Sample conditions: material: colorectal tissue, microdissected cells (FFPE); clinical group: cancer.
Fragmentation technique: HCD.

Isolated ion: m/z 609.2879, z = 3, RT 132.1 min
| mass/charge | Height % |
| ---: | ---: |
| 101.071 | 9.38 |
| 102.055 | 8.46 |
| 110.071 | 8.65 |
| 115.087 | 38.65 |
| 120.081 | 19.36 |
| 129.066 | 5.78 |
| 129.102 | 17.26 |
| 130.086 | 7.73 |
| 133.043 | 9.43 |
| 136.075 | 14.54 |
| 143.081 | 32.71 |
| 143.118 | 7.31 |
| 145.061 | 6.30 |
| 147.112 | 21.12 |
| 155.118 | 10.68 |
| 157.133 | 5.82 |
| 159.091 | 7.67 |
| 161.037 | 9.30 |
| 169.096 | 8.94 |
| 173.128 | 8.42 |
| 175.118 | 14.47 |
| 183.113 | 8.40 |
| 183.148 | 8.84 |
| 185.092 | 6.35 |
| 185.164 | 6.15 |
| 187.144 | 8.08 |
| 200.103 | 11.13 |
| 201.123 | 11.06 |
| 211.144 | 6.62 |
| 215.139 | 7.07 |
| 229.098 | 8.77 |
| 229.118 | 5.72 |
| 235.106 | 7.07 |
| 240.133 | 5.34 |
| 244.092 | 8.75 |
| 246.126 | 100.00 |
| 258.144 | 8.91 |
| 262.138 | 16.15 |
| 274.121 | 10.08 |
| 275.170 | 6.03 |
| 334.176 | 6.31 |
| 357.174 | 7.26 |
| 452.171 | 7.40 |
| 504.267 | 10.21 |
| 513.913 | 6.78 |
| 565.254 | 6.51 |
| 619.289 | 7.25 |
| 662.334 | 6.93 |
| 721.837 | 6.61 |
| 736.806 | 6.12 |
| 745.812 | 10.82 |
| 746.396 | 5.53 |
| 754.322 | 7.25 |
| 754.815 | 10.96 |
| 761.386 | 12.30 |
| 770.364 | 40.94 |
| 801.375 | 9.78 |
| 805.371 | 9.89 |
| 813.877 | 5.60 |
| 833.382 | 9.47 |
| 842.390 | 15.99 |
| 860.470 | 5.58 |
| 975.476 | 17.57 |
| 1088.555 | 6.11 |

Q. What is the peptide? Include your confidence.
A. AAGSPC(+57.02)GHIGLWDLEDK
Chance of being right: 0.99

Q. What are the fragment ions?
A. 147.11 y1, 262.14 y2, 504.27 y4, 619.29 y5, 805.37 y6, 975.48 y8, 1088.56 y9, 721.84 y12++, 770.36 y13++, 813.88 y14++, 842.39 y15++, 143.08 b2, 200.10 b3, 129.10 y1-H2O, 130.09 y1-NH3, 115.09 a2, 452.17 internal-PC(+57.02)GH, 565.25 internal-PC(+57.02)GHI, 102.06 imm E, 110.07 imm H, 133.04 imm C(cam), 159.09 imm W

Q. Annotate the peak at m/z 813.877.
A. The peak at m/z 813.877 is the ion y14++, which here means the last 14 residues (SPCGHIGLWDLEDK), charge 2+.

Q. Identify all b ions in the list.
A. b2 and b3.